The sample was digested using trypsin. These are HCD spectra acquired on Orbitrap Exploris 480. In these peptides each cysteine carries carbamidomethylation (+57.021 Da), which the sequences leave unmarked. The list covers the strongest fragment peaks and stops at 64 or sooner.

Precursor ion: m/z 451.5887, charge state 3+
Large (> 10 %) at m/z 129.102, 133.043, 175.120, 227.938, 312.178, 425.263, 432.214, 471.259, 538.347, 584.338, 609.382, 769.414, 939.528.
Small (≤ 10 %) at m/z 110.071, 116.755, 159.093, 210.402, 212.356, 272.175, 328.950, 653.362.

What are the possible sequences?
KDGLGLCALIHR (99%)

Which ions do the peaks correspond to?
m/z 110.071: imm H
m/z 133.043: imm C(cam)
m/z 175.120: y1
m/z 312.178: y2
m/z 425.263: y3
m/z 471.259: b5
m/z 538.347: y4
m/z 584.338: b6
m/z 609.382: y5
m/z 769.414: y6
m/z 939.528: y8

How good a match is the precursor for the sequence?
The calculated m/z equals 451.5871; accordingly, the error equals +3.6 ppm.

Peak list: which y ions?
y1, y2, y3, y4, y5, y6 and y8.